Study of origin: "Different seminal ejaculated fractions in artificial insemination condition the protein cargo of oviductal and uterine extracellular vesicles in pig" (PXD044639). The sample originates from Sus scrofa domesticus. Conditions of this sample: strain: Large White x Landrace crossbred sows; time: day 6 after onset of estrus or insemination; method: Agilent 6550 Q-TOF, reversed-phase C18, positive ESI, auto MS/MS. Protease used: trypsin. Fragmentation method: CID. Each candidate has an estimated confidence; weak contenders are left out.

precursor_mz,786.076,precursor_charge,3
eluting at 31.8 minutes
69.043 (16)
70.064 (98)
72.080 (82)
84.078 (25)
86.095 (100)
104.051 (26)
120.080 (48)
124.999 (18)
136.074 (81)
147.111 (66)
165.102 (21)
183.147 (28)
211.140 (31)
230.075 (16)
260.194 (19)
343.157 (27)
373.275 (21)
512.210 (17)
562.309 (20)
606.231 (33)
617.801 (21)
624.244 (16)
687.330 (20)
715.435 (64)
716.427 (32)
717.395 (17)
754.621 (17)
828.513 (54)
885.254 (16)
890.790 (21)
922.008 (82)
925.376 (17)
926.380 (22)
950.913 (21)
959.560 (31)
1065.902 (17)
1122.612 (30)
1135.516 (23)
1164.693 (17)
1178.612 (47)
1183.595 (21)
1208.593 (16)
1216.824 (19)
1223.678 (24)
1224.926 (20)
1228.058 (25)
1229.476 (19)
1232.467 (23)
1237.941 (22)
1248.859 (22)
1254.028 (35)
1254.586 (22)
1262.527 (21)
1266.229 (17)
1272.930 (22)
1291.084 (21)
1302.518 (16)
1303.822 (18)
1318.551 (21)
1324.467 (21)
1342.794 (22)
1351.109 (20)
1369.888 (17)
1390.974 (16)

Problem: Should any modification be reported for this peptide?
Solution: Yes, this peptide carries carbamidomethylation on C4.

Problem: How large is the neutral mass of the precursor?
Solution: Take the m/z, subtract 1.00728, multiply what remains by 3, and you get 2355.206 Da.

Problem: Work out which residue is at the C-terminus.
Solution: Lysine (K)

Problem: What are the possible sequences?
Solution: GTFC[+57.0215]GTGPFPLVYMLNDLLLK (confident)

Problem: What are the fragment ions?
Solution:
147.111 y1
260.194 y2
373.275 y3
715.435 y6
828.513 y7
959.560 y8
1122.612 y9
716.427 y12(2+)
624.244 b6
925.376 b9
1135.516 b11
606.231 b6-H2O
230.075 int ND
343.157 int LND
717.395 int PFPLVY
70.064 P immonium
72.080 V immonium
86.095 L/I immonium
104.051 M immonium
120.080 F immonium
136.074 Y immonium

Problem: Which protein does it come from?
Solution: Oviduct-specific glycoprotein (OVGP1, Q28990), residues 364 to 384; the same sequence is also encoded elsewhere (other genes: 3).